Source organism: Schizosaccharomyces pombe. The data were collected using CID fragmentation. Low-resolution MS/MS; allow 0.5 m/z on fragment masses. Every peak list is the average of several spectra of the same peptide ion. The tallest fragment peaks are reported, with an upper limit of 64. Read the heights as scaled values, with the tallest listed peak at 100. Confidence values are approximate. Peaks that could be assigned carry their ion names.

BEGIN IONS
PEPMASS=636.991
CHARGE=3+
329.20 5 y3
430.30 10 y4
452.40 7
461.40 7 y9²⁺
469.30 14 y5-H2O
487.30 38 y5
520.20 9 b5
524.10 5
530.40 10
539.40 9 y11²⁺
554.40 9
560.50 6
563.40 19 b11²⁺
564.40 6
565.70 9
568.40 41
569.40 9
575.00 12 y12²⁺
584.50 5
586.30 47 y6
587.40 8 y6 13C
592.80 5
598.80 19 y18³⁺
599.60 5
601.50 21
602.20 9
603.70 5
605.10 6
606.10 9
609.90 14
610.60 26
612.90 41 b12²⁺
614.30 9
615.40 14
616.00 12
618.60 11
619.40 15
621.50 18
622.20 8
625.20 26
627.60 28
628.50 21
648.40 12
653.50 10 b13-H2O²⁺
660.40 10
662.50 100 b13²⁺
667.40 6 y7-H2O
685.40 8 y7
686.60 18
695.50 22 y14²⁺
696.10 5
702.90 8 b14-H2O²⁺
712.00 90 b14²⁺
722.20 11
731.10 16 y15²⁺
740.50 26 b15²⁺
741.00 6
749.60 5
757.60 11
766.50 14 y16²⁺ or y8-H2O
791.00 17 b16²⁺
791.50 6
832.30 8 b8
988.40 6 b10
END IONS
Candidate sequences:
* DDM[+15.9949]AALQAGVHVVVGTPGR | 0.99
Modified residues: oxidation on M3 | Chemical formula: C80H133N25O27S | Calculated mass: 1907.9523 Da | Bond coverage: 12 of 18 | Protein match: ATP-dependent RNA helicase eIF4A (tif1, P47943) | Residues: 129-147 | Species: Schizosaccharomyces pombe